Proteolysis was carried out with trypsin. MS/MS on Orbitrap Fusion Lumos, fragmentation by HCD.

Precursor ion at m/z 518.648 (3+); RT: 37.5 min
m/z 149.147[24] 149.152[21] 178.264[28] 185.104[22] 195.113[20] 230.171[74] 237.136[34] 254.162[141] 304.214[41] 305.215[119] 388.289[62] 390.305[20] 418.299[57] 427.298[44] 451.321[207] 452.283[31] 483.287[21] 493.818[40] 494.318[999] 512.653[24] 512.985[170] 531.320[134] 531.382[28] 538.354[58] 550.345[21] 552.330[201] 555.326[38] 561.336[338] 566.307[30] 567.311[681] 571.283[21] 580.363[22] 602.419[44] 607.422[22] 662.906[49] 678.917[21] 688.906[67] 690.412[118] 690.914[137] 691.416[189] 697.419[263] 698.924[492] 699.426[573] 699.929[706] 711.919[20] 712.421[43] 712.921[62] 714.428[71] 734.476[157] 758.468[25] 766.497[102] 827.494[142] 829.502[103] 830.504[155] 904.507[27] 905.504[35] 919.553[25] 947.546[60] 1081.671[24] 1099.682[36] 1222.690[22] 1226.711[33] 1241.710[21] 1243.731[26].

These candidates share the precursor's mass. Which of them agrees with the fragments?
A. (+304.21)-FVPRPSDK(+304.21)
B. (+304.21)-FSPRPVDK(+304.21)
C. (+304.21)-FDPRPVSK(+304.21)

Final answer: C, (+304.21)-FDPRPVSK(+304.21). b and y ions matched in the spectrum: 2 for A, 2 for B and 6 for C.

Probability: 95%
Fragment ions: 305.215 [whole tag], 451.321 [y1], 452.283 [b1], 494.318 [y6++], 538.354 [y2], 567.311 [b2], 734.476 [y4]